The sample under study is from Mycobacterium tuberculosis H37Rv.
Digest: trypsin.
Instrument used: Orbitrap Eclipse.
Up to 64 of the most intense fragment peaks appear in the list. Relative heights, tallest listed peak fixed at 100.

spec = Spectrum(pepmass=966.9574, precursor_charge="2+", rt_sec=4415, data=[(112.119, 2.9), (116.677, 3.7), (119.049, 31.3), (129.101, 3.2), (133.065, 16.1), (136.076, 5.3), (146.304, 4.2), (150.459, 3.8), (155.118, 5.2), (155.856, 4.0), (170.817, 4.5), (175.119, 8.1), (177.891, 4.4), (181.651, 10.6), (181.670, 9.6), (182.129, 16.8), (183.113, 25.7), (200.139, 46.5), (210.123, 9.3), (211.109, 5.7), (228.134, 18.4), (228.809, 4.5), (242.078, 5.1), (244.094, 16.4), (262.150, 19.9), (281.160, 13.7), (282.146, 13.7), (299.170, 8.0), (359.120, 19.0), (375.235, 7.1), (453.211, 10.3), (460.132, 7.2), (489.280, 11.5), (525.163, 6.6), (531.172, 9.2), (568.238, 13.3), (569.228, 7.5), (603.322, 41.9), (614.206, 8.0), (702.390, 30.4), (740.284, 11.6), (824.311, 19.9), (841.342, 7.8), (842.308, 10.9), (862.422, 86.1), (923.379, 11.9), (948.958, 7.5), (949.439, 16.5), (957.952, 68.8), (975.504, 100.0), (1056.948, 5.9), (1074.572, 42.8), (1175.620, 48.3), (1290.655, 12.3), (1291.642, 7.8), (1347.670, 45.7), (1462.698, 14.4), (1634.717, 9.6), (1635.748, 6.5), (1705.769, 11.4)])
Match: QVAGDDGDTVLC(cam)VNNLSR
Confidence in the match: 99%
Theoretical neutral mass: 1931.9007 Da | Matched intensity: 72% | Bond coverage: 15 of 17 | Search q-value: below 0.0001 | From protein: Trehalose synthase/amylase TreS (treS, P9WQ19) | Organism: Mycobacterium tuberculosis | Residues the ladder does not order: Q1-V2, G4-D5
Peak annotations: 175.12 [y1]; 200.14 [a2]; 210.12 [b2-H2O]; 211.11 [b2-NH3]; 228.13 [b2]; 244.09 [internal AGD]; 262.15 [y2]; 281.16 [b3-H2O]; 282.15 [b3-NH3]; 299.17 [b3]; 359.12 [internal AGDD]; 375.24 [y3]; 453.21 [b5-H2O]; 489.28 [y4]; 568.24 [b6-H2O]; 603.32 [y5]; 702.39 [y6]; 740.28 [b8-H2O]; 842.31 [b9-NH3]; 862.42 [y7]; 957.95 [precursor-H2O^2+]; 975.50 [y8]; 1074.57 [y9]; 1175.62 [y10]; 1290.66 [y11]; 1347.67 [y12]; 1462.70 [y13]; 1705.77 [y16]